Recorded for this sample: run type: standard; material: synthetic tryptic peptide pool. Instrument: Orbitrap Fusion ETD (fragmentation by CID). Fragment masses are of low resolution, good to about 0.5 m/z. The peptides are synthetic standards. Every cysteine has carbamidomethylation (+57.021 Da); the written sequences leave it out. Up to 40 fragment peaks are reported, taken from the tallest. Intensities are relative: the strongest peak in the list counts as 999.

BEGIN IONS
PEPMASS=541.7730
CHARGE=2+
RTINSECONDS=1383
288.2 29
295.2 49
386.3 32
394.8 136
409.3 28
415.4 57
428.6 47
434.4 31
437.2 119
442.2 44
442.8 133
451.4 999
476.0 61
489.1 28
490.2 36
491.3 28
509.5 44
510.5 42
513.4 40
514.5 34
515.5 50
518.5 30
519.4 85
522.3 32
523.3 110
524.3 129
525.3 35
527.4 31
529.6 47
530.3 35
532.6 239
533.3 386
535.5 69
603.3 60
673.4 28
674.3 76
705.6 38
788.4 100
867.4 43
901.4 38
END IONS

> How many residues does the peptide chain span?
Residue count: 9.

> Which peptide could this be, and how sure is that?
TNHHLANLY [confident]

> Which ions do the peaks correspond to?
295.2 (y2), 394.8 (b7^2), 409.3 (y3), 451.4 (b8^2), 490.2 (b4), 532.6 (precursor-18^2), 603.3 (b5), 674.3 (b6), 788.4 (b7), 867.4 (y7), 901.4 (b8)